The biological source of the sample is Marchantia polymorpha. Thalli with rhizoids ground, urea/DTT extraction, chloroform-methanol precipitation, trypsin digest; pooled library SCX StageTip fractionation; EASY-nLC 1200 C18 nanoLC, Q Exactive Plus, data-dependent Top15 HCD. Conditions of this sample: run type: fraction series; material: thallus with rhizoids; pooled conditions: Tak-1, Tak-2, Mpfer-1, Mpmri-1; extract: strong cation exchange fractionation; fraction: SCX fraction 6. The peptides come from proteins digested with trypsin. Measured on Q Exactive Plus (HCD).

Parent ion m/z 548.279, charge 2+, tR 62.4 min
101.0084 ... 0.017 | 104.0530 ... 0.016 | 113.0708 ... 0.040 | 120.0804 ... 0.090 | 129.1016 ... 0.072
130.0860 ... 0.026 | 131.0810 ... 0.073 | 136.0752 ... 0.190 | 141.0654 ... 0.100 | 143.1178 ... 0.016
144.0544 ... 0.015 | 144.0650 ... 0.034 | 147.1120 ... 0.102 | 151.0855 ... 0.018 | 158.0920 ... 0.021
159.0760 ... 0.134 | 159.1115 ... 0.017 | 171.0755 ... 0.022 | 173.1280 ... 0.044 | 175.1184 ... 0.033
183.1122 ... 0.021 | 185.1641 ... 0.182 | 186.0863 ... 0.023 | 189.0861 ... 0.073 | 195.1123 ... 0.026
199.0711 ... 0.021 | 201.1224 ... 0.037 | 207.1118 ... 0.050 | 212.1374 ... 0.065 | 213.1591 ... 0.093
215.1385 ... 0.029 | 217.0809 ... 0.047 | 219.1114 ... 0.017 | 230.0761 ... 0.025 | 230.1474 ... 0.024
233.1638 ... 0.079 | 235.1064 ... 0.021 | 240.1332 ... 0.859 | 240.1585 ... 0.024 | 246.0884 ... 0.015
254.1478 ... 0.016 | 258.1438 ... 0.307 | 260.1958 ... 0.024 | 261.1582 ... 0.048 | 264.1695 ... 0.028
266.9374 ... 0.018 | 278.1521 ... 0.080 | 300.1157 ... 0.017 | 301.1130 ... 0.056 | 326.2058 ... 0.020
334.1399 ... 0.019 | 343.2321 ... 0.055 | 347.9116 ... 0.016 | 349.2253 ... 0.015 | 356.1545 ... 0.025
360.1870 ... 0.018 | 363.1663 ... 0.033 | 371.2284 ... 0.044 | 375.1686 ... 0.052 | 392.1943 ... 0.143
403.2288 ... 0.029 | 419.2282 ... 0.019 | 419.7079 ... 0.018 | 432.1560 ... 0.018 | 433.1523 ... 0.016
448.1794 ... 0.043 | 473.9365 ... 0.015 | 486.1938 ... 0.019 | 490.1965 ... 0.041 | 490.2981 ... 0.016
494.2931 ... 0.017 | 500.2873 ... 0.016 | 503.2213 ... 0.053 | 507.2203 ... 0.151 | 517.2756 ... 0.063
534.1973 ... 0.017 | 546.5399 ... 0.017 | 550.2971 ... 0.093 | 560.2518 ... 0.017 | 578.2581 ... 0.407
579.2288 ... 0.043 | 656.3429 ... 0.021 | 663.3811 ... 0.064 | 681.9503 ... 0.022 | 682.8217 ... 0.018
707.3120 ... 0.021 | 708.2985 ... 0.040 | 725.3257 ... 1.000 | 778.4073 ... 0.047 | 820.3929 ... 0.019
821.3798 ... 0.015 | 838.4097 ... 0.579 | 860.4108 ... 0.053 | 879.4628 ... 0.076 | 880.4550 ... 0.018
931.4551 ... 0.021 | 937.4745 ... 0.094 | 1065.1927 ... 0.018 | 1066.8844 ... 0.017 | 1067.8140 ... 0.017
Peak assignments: y1 +K 147.1120; y2 +M 278.1521; y3 +N 392.1943; y4 +D 507.2203; y5 +A 578.2581; y6 +F 725.3257; y6^2 363.1663; y7 +L 838.4097; y7^2 419.7079; y8 +V 937.4745; b2 +GT 159.0760; b3 +V 258.1438; b4 +L 371.2284; y1-H2O 129.1016; y1-NH3 130.0860; y3-NH3 375.1686; y4-NH3 490.1965; y5-H2O 560.2518; y6-H2O 707.3120; y6-NH3 708.2985; y7-H2O 820.3929; y7-NH3 821.3798; b2-H2O 141.0654; b3-H2O 240.1332; b5-H2O 500.2873; a2 131.0810; a3 230.1474; a4 343.2321; internal TV-CO 173.1280; internal TV-H2O 183.1122; internal VL-CO 185.1641; internal TV 201.1224; internal VL 213.1591; internal FA 219.1114; internal DN 230.0761; internal LF-CO 233.1638; internal NM 246.0884; internal LF 261.1582; internal ADN 301.1130; internal FAD 334.1399; internal ADNM 432.1560; internal FADN 448.1794; immonium M 104.0530; immonium F 120.0804
Candidate: GTVLFADNMK
Confidence in the match: very strong
Modifications: none
Formula: C48H78N12O15S
Explained intensity: 75%
Cleavages seen: 8 of 9
Organism: Marchantia polymorpha
Order not shown by the fragments: G1-T2